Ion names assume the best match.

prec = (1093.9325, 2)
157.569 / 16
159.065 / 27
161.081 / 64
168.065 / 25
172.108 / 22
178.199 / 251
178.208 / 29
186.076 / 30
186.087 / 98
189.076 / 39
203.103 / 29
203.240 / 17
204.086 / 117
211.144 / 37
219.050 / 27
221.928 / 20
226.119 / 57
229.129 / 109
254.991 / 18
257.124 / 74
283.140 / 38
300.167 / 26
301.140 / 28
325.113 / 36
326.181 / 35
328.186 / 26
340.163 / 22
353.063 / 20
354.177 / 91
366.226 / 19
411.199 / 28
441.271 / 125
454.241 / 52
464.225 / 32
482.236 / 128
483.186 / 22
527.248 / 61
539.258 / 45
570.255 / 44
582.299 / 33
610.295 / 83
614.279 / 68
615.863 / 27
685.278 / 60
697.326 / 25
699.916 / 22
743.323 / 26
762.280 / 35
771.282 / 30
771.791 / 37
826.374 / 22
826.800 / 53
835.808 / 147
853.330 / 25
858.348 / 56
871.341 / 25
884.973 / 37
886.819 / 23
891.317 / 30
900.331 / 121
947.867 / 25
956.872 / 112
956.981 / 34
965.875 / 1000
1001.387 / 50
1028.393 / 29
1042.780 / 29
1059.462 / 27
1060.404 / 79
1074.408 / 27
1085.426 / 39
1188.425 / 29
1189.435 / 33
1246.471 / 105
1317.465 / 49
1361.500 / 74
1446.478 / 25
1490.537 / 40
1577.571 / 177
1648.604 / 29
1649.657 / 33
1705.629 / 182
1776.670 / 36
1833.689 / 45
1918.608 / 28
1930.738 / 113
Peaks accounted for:
  527.248 y4
  614.279 y5
  743.323 y6
  858.348 y7
  1060.404 y9
  1246.471 y11
  1361.500 y12
  1490.537 y13
  1577.571 y14
  1648.604 y15
  1705.629 y16
  1776.670 y17
  1833.689 y18
  1930.738 y19
  965.875 y19++
  1001.387 y20++
  186.087 b3
  257.124 b4
  354.177 b5
  411.199 b6
  482.236 b7
  539.258 b8
  610.295 b9
  697.326 b10
  826.374 b11
  1028.393 b22++
  956.872 y19-H2O++
  464.225 b7-H2O
  229.129 a4
  326.181 a5
  454.241 a7
  582.299 a9
  1085.426 prec-NH3++
  226.119 internal-GAP
  283.140 internal-GGAP
  483.186 internal-ESHE
Match: AGGAPGAGASEDGESDDESHEEL 99%
PTMs: none; Elemental formula: C85H127N25O43; Theoretical neutral mass: 2185.8520 Da; Mass error: -0.7 ppm; Share of listed intensity explained: 61%; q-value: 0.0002; Order taken from the database: A1-G3, G13-E14, S15-D16, H20-E22

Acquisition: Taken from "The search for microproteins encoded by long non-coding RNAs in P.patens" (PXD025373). The specimen is from Physcomitrium patens. Endogenous peptide extraction as described previously; LC-MS/MS on a Q Exactive HF. Conditions of this sample: material: gametophore; extract: endogenous peptides. The peptides under study were measured in the absence of a protease digestion step. Mass spectrometer Q Exactive HF, fragmentation HCD.